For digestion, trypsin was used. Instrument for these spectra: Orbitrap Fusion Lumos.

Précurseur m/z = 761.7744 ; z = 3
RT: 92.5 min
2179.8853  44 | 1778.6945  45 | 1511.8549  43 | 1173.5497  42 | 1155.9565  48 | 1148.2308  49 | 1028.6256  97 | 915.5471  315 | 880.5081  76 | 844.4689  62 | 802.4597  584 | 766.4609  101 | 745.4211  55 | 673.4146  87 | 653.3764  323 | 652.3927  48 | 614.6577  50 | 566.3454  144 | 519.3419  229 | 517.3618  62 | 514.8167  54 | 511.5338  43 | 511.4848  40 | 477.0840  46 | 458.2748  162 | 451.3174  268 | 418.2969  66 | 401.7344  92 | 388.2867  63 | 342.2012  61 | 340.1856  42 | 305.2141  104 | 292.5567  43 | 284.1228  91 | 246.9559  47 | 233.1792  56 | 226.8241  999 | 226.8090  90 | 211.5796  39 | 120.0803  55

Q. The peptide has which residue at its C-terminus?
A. K, that is, lysine.

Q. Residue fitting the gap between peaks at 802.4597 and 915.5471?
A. The difference is 113.0874, which corresponds to leucine or isoleucine (L/I), residue mass 113.0841.

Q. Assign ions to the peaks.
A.
* 451.3174 = y(1)
* 566.3454 = y(2)
* 653.3764 = y(3)
* 766.4609 = y(4)
* 880.5081 = y(5)
* 519.3419 = b(2)
* 673.4146 = b(4)
* 802.4597 = b(5)
* 915.5471 = b(6)
* 1028.6256 = b(7)
* 284.1228 = PGE internal
* 342.2012 = LLD internal
* 120.0803 = imm F
* 305.2141 = whole tag

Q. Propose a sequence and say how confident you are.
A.
1) [TMTpro]-TLPGEILLDFNLSDK[TMTpro] (near certain)

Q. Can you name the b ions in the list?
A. b2, b4, b5, b6 and b7.